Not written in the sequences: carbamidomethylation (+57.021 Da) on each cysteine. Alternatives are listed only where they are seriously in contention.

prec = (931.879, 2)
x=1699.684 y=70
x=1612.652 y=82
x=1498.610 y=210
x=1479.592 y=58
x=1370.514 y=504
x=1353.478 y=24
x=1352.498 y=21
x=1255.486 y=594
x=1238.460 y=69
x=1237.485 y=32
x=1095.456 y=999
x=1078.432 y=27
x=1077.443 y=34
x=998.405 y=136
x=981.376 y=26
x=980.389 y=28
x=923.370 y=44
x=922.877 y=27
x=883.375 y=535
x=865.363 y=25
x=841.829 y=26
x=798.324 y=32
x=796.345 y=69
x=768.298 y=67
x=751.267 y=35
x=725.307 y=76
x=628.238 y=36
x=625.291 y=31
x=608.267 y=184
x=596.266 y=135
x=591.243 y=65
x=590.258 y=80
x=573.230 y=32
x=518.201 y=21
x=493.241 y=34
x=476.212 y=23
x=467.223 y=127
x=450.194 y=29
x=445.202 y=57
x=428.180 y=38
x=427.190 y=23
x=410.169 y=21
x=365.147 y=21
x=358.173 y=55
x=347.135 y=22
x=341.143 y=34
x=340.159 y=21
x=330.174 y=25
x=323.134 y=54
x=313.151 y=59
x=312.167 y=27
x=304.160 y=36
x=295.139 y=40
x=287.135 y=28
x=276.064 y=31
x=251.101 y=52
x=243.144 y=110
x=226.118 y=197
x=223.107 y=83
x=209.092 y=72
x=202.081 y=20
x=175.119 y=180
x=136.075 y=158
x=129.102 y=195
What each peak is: 175.119 y1 +R, 304.160 y2 +E, 467.223 y3 +Y, 596.266 y4 +E, 725.307 y5 +E, 796.345 y6 +A, 883.375 y7 +S, 998.405 y8 +D, 1095.456 y9 +P, 1255.486 y10 +C, 1370.514 y11 +D, 1498.610 y12 +K, 1612.652 y13 +N, 1699.684 y14 +S, 251.101 b2 +YS, 365.147 b3 +N, 493.241 b4 +K, 608.267 b5 +D, 768.298 b6 +C, 287.135 y2-NH3, 450.194 y3-NH3, 981.376 y8-NH3, 1077.443 y9-H2O, 1078.432 y9-NH3, 1237.485 y10-H2O, 1238.460 y10-NH3, 1352.498 y11-H2O, 1353.478 y11-NH3, 798.324 y13-NH3++, 841.829 y14-NH3++, 347.135 b3-H2O, 476.212 b4-NH3, 590.258 b5-H2O, 591.243 b5-NH3, 751.267 b6-NH3, 223.107 a2, 922.877 prec-H2O++, 923.370 prec-NH3++, 202.081 int. SN, 243.144 int. NK, 276.064 int. DC, 312.167 int. SNK-H2O, 330.174 int. SNK, 358.173 int. NKD, 445.202 int. SNKD, 518.201 int. NKDC, 136.075 Imm-Y
Best hit: YSNKDCPDSAEEYER, 0.99
Formula: C76H111N21O32S; Calculated monoisotopic mass: 1861.7425 Da; Bond coverage: 14 of 14; Neutral mass: 1861.743 Da; Residues the ladder does not order: none

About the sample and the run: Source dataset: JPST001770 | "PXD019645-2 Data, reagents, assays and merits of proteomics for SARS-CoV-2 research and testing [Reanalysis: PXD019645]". Digested with trypsin. Acquisition instrument: Orbitrap Fusion Lumos.